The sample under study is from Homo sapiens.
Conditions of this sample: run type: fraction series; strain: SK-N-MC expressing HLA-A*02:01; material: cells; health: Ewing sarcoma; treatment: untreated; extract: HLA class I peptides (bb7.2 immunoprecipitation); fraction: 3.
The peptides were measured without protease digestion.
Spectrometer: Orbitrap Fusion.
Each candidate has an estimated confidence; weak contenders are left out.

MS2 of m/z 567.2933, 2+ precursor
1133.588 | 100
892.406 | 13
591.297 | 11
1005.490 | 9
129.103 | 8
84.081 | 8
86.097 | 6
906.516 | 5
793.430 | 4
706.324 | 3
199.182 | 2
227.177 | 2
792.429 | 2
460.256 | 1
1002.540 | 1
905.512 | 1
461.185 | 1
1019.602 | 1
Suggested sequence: KLWDVREGM
ID confidence: uncertain, 45%
Alternatives: KLWDIRDGM (uncertain, 40%)
Different peptides fit this precursor.
Observed mass: 1132.572 Da
Assignments, taking the likeliest candidate: 591.297 is y5, 706.324 is y6, 892.406 is y7, 1005.490 is y8, 84.081 is imm K-NH3, 86.097 is imm L/I